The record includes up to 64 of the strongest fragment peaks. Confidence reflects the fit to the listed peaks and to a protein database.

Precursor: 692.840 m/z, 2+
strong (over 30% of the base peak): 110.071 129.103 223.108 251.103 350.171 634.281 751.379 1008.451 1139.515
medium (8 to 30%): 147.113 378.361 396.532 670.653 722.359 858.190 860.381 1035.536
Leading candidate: SYVFHPYNMVK [99%]
Formula: C66H93N15O16S
Explained intensity: 66%
Bond coverage: 6 of 10
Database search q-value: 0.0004
Neutral mass: 1383.665 Da
Order taken from the database: S1-Y2, F4-H5, P6-N8
Identified fragments: {"147.113": "y1", "751.379": "y6", "251.103": "b2", "350.171": "b3", "1008.451": "b8", "1139.515": "b9", "129.103": "y1-H2O", "223.108": "a2", "110.071": "imm. H"}

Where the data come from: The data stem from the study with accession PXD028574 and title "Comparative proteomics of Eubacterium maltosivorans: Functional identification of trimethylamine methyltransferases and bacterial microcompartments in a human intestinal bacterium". The sample was prepared from Eubacterium maltosivorans. Recorded for this sample: material: cells; medium: basal medium with 2.5 g/L peptone and 2.5 g/L yeast extract; time: late exponential phase. Proteins were digested with trypsin. Spectra were acquired by HCD fragmentation; the instrument was Orbitrap Exploris 480.